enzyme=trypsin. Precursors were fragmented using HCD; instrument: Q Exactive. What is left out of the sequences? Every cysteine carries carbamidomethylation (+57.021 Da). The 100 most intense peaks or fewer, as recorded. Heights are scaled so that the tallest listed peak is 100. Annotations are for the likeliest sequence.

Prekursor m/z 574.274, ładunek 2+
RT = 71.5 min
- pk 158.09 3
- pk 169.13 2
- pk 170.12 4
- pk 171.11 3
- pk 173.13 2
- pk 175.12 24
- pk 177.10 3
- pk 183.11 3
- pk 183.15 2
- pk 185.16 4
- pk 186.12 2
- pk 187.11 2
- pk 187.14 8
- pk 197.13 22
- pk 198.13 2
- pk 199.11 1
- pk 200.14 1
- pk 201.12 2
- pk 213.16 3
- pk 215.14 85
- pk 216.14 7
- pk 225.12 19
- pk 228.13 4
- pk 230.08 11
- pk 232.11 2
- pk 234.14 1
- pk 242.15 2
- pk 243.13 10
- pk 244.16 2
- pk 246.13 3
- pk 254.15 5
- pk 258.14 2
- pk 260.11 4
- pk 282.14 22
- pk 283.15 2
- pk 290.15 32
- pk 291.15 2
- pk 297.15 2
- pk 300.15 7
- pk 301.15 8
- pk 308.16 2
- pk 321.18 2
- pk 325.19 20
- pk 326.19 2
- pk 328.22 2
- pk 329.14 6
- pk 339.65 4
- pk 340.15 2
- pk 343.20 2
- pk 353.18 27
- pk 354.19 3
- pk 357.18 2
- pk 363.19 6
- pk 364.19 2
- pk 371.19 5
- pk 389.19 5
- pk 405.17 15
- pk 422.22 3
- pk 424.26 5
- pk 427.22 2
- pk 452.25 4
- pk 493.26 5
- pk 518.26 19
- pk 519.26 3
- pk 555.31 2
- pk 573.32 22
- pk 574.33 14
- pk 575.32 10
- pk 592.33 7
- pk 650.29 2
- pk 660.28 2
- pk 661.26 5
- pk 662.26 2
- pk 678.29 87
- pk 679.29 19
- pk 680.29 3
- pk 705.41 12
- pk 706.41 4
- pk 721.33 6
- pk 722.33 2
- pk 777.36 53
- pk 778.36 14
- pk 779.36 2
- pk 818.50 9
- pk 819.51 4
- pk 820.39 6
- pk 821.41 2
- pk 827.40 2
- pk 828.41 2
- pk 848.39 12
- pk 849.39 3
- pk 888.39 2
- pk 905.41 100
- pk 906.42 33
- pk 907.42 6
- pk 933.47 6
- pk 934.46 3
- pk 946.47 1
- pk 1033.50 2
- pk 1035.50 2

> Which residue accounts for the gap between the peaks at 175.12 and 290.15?
The two peaks differ by 115.03; this matches aspartate (D), residue mass 115.03.

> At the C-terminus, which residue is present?
Arginine (R)

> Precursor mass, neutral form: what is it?
(m/z − 1.00728) × 2 = 1146.533 Da.

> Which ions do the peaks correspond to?
158.09: y1-NH3
171.11: internal IG
175.12: y1
215.14: a2
216.14: a2 13C
225.12: b2-H2O
228.13: internal GAV
232.11: internal VC-CO
242.15: internal IGA
243.13: b2
260.11: internal VC
282.14: b3-H2O
283.15: b3-H2O 13C
290.15: y2
291.15: y2 13C
300.15: b3
339.65: y5 2+
340.15: y5 2+ 13C
343.20: a4
353.18: b4-H2O
354.19: b4-H2O 13C
371.19: b4
405.17: y3
452.25: b5-H2O
518.26: y4
519.26: y4 13C
660.28: y5-H2O
661.26: y5-NH3
662.26: y5-NH3 13C
678.29: y5
679.29: y5 13C
680.29: y5 13C2
777.36: y6
778.36: y6 13C
779.36: y6 13C2
848.39: y7
888.39: y8-NH3
905.41: y8
906.42: y8 13C
907.42: y8 13C2

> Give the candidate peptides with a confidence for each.
EIGAVCIDDR 0.99
Likely co-fragmented peptide: GGDVILVATSSK [z=2] - b3 230.08, y2 234.14, y3 321.18, b4 329.14, y4 422.22, y5 493.26, b6 555.31, y6 592.33, y7 705.41, y8 818.50